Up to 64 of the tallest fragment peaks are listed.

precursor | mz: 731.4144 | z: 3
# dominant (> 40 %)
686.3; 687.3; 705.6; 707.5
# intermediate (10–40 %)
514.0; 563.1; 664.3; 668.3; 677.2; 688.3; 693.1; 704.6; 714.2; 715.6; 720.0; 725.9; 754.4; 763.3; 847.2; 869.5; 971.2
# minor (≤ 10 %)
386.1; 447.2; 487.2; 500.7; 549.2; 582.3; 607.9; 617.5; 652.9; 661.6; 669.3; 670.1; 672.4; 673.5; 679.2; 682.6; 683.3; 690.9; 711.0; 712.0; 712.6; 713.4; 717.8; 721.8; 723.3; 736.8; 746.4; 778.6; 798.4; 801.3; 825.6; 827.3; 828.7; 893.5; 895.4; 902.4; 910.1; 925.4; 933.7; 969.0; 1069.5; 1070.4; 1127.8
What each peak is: 447.2 y2 +AK(tmt); 686.3 y5 +PAA; 801.3 y6 +D; 763.3 y11(2+); 754.4 b10(2+); 386.1 b2-H3PO4; 514.0 b6-H3PO4(2+); 687.3 b9-H2O(2+); 563.1 b3-H2O or b6(2+); 668.3 b4 or y5-H2O
Best candidate: (tmt)-SS(ph)PSVK(tmt)PAVDPAAAK(tmt) (prob. 80%); alternatively (tmt)-SSPS(ph)VK(tmt)PAVDPAAAK(tmt) (prob. 10%); alternatively (tmt)-S(ph)SPSVK(tmt)PAVDPAAAK(tmt) (prob. 5%)

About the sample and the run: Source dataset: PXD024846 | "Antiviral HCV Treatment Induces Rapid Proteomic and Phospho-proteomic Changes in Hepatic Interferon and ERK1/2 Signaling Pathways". Biological source: Homo sapiens. The instrument was Orbitrap Fusion. The fragment scans are low resolution (about ±0.5 m/z).